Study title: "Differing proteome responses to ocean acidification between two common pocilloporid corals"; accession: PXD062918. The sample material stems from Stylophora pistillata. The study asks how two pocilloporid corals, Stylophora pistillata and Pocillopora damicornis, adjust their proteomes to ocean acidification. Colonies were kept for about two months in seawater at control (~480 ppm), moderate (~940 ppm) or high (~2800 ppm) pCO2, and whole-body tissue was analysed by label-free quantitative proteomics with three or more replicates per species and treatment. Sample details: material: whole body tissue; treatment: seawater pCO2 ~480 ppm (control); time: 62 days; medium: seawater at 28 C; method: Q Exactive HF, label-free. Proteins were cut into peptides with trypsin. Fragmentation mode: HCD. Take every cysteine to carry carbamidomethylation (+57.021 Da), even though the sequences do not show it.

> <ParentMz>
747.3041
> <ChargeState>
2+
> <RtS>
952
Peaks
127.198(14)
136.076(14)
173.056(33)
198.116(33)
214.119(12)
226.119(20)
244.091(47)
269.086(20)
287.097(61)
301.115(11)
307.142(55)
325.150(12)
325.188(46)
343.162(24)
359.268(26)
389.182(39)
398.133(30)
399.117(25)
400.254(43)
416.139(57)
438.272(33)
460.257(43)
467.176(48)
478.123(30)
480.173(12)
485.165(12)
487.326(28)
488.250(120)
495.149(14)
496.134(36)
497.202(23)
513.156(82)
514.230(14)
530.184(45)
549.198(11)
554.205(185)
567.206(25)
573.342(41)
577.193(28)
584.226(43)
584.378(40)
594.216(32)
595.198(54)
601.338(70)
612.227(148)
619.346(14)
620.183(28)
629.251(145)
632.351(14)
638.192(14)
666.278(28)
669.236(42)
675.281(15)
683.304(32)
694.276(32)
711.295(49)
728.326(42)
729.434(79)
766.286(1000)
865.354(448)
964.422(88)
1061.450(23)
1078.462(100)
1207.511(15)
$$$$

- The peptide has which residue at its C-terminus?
  Lysine, symbol K.

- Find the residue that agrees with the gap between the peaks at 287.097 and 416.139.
  They sit 129.042 apart, and that matches glutamate (E) (residue mass 129.043).

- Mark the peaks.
  173.06 -> b2 | 214.12 -> int NV | 244.09 -> int NE | 269.09 -> b3-H2O | 287.10 -> b3 | 301.12 -> int GNE | 307.14 -> y2 | 325.15 -> int ENV-H2O | 343.16 -> int ENV | 398.13 -> b4-H2O | 399.12 -> b4-NH3 | 416.14 -> b4 | 467.18 -> y3 | 513.16 -> b5-NH3 | 530.18 -> b5 | 554.21 -> y4 | 612.23 -> b6-NH3 | 620.18 -> int PDSCC | 629.25 -> b6 | 669.24 -> y5 | 711.30 -> b7-NH3 | 728.33 -> b7 | 766.29 -> y6 | 865.35 -> y7 | 964.42 -> y8 | 1061.45 -> y9-NH3 | 1078.46 -> y9 | 1207.51 -> y10

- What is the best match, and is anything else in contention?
  DGNENVVPDSCCK (99%)

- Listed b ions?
  b2, b3, b4, b5, b6 and b7.

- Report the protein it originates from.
  Tetraspanin (CD151, A0A2B4SRC7), residues 170 to 182.

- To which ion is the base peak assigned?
  m/z 766.286 is y6: the last 6 residues (PDSCCK), charge 1+.